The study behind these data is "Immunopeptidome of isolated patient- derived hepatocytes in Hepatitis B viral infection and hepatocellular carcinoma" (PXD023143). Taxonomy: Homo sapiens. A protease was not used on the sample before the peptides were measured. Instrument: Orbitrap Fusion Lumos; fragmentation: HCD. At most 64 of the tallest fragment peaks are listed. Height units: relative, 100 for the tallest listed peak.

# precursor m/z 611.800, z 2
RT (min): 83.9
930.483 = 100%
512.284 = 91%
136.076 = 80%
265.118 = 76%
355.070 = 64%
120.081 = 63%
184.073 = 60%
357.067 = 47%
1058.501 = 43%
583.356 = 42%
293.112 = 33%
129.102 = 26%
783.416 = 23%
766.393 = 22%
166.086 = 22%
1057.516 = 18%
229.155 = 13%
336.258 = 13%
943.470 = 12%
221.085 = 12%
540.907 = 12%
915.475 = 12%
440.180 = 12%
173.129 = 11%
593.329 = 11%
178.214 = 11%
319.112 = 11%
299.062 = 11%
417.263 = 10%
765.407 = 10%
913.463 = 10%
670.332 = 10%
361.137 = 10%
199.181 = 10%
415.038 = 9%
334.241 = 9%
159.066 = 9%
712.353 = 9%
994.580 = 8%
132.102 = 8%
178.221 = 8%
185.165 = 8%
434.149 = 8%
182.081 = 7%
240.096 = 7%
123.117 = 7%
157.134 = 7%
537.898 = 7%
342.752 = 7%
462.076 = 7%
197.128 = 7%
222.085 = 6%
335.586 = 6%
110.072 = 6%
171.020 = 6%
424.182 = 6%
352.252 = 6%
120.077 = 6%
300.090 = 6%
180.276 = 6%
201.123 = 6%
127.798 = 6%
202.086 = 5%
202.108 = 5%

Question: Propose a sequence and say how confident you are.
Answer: YEFLRSFNF (0.99)

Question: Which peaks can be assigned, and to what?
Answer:
- immonium F, 120.081
- immonium Y, 136.076
- y1, 166.086
- a2, 265.118
- b2, 293.112
- internal-FLR, 417.263
- b3, 440.180
- y5, 670.332
- y6-H2O, 765.407
- y6-NH3, 766.393
- y6, 783.416
- y7-NH3, 913.463
- a7, 915.475
- y7, 930.483
- b7, 943.470
- b8, 1057.516